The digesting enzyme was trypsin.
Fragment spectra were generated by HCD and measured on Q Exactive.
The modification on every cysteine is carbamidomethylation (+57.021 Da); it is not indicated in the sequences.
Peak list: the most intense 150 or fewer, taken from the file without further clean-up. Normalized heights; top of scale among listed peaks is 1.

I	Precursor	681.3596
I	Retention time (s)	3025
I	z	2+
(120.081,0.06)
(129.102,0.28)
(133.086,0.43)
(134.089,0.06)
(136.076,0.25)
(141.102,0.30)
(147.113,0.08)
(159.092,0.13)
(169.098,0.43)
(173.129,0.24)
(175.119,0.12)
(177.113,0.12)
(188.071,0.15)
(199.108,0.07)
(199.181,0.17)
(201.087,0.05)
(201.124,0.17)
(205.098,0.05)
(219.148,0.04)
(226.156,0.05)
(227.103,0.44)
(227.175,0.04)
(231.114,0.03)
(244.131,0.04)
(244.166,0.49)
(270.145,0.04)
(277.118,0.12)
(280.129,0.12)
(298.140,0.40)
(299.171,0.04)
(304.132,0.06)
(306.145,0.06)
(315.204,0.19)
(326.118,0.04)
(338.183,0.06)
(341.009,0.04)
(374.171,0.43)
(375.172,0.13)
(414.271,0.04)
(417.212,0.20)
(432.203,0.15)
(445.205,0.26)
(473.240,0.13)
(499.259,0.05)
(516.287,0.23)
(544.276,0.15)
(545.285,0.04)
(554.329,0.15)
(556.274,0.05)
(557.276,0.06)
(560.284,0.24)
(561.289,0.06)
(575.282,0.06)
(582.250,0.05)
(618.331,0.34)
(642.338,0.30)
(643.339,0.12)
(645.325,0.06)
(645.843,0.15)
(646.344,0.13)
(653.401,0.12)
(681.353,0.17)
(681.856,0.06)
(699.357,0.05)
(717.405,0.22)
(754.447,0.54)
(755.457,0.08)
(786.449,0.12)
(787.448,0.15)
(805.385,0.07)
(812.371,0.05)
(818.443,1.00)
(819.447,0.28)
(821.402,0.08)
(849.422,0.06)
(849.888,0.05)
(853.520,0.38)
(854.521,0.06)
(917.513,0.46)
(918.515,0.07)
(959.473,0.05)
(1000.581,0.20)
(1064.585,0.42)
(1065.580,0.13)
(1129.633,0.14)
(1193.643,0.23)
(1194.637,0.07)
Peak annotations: 147.113 (y(1)), 244.166 (y(2)), 315.204 (y(3)), 414.271 (y(4)), 618.331 (y(6)), 717.405 (y(7)), 818.443 (y(8)), 917.513 (y(9)), 1064.585 (y(10)), 645.843 (y(12)(2+)), 169.098 (b(2)), 298.140 (b(3)), 445.205 (b(4)), 544.276 (b(5)), 645.325 (b(6)), 129.102 (y(1)-H2O), 226.156 (y(2)-H2O), 554.329 (y(6)-CH4SO), 653.401 (y(7)-CH4SO), 754.447 (y(8)-CH4SO), 853.520 (y(9)-CH4SO), 1000.581 (y(10)-CH4SO), 1129.633 (y(11)-CH4SO), 280.129 (b(3)-H2O), 141.102 (a(2)), 270.145 (a(3)), 417.212 (a(4)), 173.129 (VT-CO internal), 199.108 (PE-CO internal), 201.124 (VT internal), 227.103 (PE internal), 277.118 (EF internal), 304.132 (VGM[Oxidation] internal), 374.171 (PEF internal), 375.172 (GM[Oxidation]VA internal), 473.240 (PEFV internal), 120.081 (F immonium), 646.344 (y(12)(2+) 13C), 755.457 (y(8)-CH4SO 13C), 819.447 (y(8) 13C), 854.521 (y(9)-CH4SO 13C), 918.515 (y(9) 13C), 1065.580 (y(10) 13C)
Candidates, best first:
  APEFVTVGM[Oxidation]VAPK (prob. 0.99)
Chemical formula: C62H100N14O18S
Calculated monoisotopic mass: 1360.7061 Da
Share of listed intensity explained: 69%
Cleavages seen: 11 of 12
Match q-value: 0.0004